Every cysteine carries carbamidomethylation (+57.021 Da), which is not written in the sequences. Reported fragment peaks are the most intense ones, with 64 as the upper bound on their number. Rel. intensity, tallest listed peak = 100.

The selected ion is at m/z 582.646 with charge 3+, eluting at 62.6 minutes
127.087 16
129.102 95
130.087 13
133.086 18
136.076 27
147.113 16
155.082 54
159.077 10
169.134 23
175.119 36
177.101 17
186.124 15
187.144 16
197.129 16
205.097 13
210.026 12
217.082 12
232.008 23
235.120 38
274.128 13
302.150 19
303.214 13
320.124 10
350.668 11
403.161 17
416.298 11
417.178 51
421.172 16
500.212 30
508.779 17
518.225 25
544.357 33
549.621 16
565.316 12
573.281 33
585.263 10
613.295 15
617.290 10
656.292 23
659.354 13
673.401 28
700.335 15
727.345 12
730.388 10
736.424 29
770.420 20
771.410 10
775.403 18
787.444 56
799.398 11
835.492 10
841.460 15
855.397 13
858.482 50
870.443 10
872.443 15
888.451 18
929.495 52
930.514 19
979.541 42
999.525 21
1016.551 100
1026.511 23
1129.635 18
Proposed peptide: VPGFDTISAANEQLRK (confidence 99%)
Modified residues: none | Calculated monoisotopic mass: 1744.9108 Da | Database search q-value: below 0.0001 | Observed mass: 1744.916 Da
Peaks accounted for: 129.102 (y1-H2O), 130.087 (y1-NH3), 147.113 (y1), 169.134 (a2), 197.129 (b2), 302.150 (internal PGF), 303.214 (y2), 320.124 (internal GFD), 416.298 (y3), 417.178 (internal PGFD), 421.172 (internal GFDT), 508.779 (y9²⁺), 518.225 (internal PGFDT), 544.357 (y4), 549.621 (y15³⁺), 565.316 (y10²⁺), 617.290 (b6), 673.401 (y5), 770.420 (y6-NH3), 775.403 (y14²⁺), 787.444 (y6), 799.398 (b8-H2O), 841.460 (y7-NH3), 858.482 (y7), 870.443 (b9-H2O), 888.451 (b9), 999.525 (y9-NH3), 1016.551 (y9), 1129.635 (y10)

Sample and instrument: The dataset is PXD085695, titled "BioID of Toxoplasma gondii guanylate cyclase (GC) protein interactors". Source organism: Toxoplasma gondii RH. The protein sample was treated with trypsin for digestion. Mass spectrometer: Q Exactive.